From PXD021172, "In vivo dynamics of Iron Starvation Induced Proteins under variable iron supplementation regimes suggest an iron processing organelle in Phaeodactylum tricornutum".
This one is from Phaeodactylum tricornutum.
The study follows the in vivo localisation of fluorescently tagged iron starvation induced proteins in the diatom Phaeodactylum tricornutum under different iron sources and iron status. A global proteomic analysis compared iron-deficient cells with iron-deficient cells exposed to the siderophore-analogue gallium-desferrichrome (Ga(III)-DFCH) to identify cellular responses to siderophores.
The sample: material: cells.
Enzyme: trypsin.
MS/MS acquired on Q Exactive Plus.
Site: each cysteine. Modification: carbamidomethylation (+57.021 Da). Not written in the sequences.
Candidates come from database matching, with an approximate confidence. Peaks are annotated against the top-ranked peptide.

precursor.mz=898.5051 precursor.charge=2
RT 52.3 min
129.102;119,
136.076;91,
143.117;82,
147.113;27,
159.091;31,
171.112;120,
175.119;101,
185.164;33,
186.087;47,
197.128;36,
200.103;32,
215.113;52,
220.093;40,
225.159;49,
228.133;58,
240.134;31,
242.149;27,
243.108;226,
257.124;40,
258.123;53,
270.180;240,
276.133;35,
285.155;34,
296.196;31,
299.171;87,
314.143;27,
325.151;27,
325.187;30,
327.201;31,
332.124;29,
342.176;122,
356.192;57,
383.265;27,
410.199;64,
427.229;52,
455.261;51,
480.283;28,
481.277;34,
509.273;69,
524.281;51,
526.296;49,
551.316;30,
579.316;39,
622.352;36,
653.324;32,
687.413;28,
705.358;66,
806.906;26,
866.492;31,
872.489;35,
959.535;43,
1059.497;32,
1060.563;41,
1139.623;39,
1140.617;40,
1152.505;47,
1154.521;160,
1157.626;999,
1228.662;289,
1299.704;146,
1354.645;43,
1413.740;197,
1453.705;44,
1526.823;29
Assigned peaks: 175.119 [y1 +R], 687.413 [y7], 872.489 [y9 +NA], 1060.563 [y11 +TS], 1157.626 [y12 +P], 579.316 [y12++], 1228.662 [y13 +A], 1299.704 [y14 +A], 1413.740 [y15 +N], 1526.823 [y16 +I], 171.112 [b2 +GI], 270.180 [b3 +V], 383.265 [b4 +I], 1139.623 [y12-H2O], 480.283 [b5-NH3], 551.316 [b6-NH3], 622.352 [b7-NH3], 143.117 [a2], 186.087 [int. NA], 228.133 [int. IN], 240.134 [int. AAP], 257.124 [int. NAA], 299.171 [int. INA], 327.201 [int. VIN], 1140.617 [y12-H2O isotope]
Plausible peptides:
- GIVINAAPTSNAAASGLLR (firm, 99%)
Calculated mass: 1794.9952 Da; Mass error: +0.3 ppm; Matched intensity: 57%; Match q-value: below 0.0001; Source protein: Peptidase M50 domain-containing protein (PTTT1_LOCUS22573, A0A8J9S6T3); Protein's organism: Phaeodactylum tricornutum; Measured neutral mass: 1794.996 Da; Residues whose order the peaks leave open: G1-I2, T9-S10, N11-A12, A13-L18